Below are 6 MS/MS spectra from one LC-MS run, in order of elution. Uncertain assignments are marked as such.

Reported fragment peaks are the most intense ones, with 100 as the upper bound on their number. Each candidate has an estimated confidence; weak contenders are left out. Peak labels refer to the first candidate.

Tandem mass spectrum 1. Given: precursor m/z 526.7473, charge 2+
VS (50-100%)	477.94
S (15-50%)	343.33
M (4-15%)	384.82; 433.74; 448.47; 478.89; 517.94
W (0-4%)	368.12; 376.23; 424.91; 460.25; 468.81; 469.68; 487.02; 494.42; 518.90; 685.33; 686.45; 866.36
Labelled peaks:
* 343.33 = y5(2+)
* 384.82 = y6-98(2+)
* 433.74 = y6(2+)
* 460.25 = y3
* 477.94 = p-98(2+)
* 517.94 = p-18(2+)
* 685.33 = y5
* 686.45 = y5+i
Sequence: SVT[Phospho]PQRER (probable, 90%)
Error: -1.1 ppm; Protein match: Serine/arginine repetitive matrix protein 2 (Srrm2, Q8BTI8); Species: Mus musculus; Order taken from the database: S1-V2, P4-Q5, R6-R8

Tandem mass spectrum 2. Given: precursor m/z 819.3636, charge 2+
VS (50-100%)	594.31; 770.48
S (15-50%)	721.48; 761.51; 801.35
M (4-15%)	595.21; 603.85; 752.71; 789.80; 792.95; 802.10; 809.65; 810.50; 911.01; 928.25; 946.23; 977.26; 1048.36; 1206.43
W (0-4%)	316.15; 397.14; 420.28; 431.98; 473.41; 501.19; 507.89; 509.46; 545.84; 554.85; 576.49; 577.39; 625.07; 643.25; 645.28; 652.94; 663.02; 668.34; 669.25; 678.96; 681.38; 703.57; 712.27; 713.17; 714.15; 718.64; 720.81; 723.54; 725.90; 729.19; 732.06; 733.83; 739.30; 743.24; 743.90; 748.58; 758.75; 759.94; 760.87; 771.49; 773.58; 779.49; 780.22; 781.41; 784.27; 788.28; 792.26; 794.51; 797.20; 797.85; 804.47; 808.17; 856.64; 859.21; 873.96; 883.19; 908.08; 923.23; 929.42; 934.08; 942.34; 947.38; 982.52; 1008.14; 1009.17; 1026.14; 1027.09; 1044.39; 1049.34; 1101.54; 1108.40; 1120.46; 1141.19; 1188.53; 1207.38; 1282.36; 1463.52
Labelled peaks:
* 431.98 = b4
* 594.31 = y5
* 595.21 = y5+i
* 603.85 = y11(2+)
* 643.25 = b7-18
* 743.24 = y6-18
* 761.51 = y6
* 770.48 = p-98(2+)
* 792.26 = y7-98
* 859.21 = b9-18
* 946.23 = b10-98
* 947.38 = b10-98+i
* 977.26 = y8
* 1026.14 = b10-18
* 1027.09 = b10-18+i
* 1044.39 = b10
* 1048.36 = y9
* 1049.34 = y9+i
* 1206.43 = y11
* 1207.38 = y11+i
Sequence: TTNDSAASES[Phospho]PPPKR (favoured, 70%) / TTNDSAAS[Phospho]ESPPPKR (outside chance, 25%)
Same sequence; the site is what is uncertain.
Protein match: DNA (cytosine-5)-methyltransferase 3B (Dnmt3b, O88509); Species: Mus musculus

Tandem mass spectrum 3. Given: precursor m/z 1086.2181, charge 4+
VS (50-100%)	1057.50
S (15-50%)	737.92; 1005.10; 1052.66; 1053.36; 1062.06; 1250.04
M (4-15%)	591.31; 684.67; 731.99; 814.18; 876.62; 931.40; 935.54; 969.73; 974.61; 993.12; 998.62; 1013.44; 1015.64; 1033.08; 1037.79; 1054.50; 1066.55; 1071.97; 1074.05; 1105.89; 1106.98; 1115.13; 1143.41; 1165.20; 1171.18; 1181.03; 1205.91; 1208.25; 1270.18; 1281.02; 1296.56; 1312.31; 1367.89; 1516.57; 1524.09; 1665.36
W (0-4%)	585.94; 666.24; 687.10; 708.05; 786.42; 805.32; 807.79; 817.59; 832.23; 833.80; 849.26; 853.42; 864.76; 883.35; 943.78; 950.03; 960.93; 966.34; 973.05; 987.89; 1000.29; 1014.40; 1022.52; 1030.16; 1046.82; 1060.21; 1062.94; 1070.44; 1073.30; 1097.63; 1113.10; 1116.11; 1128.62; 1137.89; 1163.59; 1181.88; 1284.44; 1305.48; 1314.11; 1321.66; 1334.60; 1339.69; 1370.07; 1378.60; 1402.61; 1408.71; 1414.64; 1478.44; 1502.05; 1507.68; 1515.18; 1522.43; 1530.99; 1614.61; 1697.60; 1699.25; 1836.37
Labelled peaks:
* 737.92 = y21(3+)
* 817.59 = y8
* 832.23 = b7
* 876.62 = y25(3+)
* 1005.10 = y29(3+)
* 1013.44 = y10
* 1014.40 = y10+i
* 1057.50 = y20(2+)
* 1062.06 = p-98(4+)
* 1105.89 = b20-18(2+) or y21(2+)
* 1250.04 = y24(2+)
* 1314.11 = y25(2+)
* 1478.44 = y28(2+)
* 1697.60 = b15-18
Sequence: EMQDKAES[Phospho]ESDGQAEETADPQSLHSGRS[Phospho]PAPVQTATTAPK (outside chance, 25%) / EMQDKAESES[Phospho]DGQAEETADPQSLHSGRS[Phospho]PAPVQTATTAPK (outside chance, 20%) / EMQDKAES[Phospho]ESDGQAEETADPQS[Phospho]LHSGRSPAPVQTATTAPK (outside chance, 15%) / EMQDKAESES[Phospho]DGQAEETADPQS[Phospho]LHSGRSPAPVQTATTAPK (outside chance, 10%) / something unlisted (outside chance, 30%)
Same sequence; the site is what is uncertain.

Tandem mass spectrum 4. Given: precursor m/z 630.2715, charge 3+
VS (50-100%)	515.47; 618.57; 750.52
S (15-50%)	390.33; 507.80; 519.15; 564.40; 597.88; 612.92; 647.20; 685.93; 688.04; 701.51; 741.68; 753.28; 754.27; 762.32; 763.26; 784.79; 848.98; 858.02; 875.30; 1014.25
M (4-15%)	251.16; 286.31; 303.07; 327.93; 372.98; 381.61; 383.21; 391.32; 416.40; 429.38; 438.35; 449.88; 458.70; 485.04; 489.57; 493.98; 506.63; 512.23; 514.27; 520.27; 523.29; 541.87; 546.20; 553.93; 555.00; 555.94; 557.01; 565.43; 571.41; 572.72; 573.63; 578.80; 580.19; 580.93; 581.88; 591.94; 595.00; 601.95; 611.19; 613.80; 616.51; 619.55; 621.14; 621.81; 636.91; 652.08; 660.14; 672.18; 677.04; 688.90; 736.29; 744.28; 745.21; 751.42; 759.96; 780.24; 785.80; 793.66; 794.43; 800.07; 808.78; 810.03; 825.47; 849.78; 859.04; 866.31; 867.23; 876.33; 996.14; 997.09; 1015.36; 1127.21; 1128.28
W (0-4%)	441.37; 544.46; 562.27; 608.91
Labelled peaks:
* 303.07 = y2
* 390.33 = b7(2+) or y3
* 458.70 = b9-98(2+)
* 507.80 = b9(2+)
* 515.47 = b10-98(2+)
* 519.15 = y4
* 520.27 = y4+i
* 564.40 = b10(2+)
* 572.72 = b11-98(2+)
* 597.88 = p-98(3+)
* 621.81 = b11(2+)
* 636.91 = b12-98(2+)
* 647.20 = y5
* 685.93 = b12(2+)
* 701.51 = b13-98(2+)
* 744.28 = y12(2+) or y6-18
* 750.52 = b13(2+)
* 762.32 = y6
* 763.26 = y6+i
* 780.24 = b7
* 784.79 = b14-18(2+)
* 793.66 = b14(2+)
* 848.98 = b15-18(2+)
* 858.02 = b15(2+)
* 867.23 = b8
* 875.30 = y7
* 876.33 = y7+i
* 1014.25 = b9
* 1015.36 = b9+i
Sequence: KGSES[Phospho]PNSFLDQESQR (favoured, 70%) / KGS[Phospho]ESPNSFLDQESQR (outside chance, 20%) / KGSESPNS[Phospho]FLDQESQR (outside chance, 5%)
Same sequence; the site is what is uncertain.
Protein match: Connector enhancer of kinase suppressor of ras 3 (Cnksr3, Q8BMA3); Species: Mus musculus

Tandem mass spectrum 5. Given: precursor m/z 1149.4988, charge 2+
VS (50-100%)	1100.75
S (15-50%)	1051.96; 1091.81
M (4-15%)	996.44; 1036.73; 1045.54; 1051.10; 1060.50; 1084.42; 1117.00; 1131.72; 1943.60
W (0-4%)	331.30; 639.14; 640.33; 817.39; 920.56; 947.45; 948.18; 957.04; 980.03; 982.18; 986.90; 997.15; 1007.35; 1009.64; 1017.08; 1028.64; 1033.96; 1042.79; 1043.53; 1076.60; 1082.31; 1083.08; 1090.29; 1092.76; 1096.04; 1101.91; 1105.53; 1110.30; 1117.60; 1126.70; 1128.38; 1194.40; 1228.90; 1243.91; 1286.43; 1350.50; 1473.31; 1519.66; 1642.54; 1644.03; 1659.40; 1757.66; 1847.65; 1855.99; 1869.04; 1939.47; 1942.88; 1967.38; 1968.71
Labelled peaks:
* 996.44 = y19-98(2+)
* 1007.35 = b10-98
* 1045.54 = y19(2+)
* 1100.75 = p-98(2+)
* 1350.50 = b13
* 1757.66 = y17-98
* 1855.99 = y17
Sequence: HAFSPVAS[Phospho]VESASGETLHS[Phospho]PK (uncertain, 45%) / HAFSPVAS[Phospho]VESASGET[Phospho]LHSPK (outside chance, 15%) / something unlisted (uncertain, 40%)
Same sequence; the site is what is uncertain.

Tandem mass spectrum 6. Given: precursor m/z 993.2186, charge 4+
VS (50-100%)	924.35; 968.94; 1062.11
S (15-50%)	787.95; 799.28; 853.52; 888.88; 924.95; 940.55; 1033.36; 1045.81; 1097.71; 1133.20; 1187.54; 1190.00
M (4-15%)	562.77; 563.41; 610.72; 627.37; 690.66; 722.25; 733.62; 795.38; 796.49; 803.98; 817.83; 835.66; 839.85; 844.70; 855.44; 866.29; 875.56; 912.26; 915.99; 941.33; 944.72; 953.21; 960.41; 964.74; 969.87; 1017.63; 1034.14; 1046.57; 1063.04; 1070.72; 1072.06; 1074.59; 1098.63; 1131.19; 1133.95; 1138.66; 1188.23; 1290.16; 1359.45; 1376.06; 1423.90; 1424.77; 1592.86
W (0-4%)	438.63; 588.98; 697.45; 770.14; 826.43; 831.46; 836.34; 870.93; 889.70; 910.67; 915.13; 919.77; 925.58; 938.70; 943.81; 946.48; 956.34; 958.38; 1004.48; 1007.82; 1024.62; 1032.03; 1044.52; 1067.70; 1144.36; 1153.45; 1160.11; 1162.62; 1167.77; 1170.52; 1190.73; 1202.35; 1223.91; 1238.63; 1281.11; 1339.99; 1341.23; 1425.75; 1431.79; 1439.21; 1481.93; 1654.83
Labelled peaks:
* 627.37 = y10(2+)
* 799.28 = y13(2+)
* 836.34 = b6
* 839.85 = b15-98(2+)
* 853.52 = b14(2+)
* 875.56 = b16-98(2+)
* 888.88 = b15(2+)
* 912.26 = y15(2+)
* 924.35 = b16(2+)
* 940.55 = y16(2+)
* 953.21 = b17(2+)
* 960.41 = y17-18(2+) or y17-17(2+)
* 968.94 = p-98(4+)
* 1017.63 = b18(2+)
* 1033.36 = y18(2+)
* 1045.81 = b19(2+) or y29(3+)
* 1062.11 = y19(2+)
* 1074.59 = b20(2+)
* 1097.71 = y20(2+)
* 1131.19 = b21(2+)
* 1133.20 = y21(2+)
* 1138.66 = b22-98(2+)
* 1187.54 = b22(2+)
* 1190.00 = y22(2+)
* 1290.16 = y24(2+)
* 1359.45 = b25(2+)
* 1423.90 = b26(2+)
Sequence: RTS[Phospho]S[Phospho]EDLRDATSLLAAGEGGLLDEVEPLRPDELER (uncertain, 40%) / RT[Phospho]SS[Phospho]EDLRDATSLLAAGEGGLLDEVEPLRPDELER (outside chance, 20%) / RT[Phospho]S[Phospho]SEDLRDATSLLAAGEGGLLDEVEPLRPDELER (outside chance, 15%) / RTS[Phospho]SEDLRDATS[Phospho]LLAAGEGGLLDEVEPLRPDELER (outside chance, 5%) / something unlisted (outside chance, 20%)
Same sequence; the site is what is uncertain.

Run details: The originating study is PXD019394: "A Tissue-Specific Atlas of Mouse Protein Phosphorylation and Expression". Biological source: Mus musculus. Proteolysis: trypsin. Which instrument and fragmentation? LTQ Orbitrap and CID. MS2 resolution: low (0.5 m/z tolerance).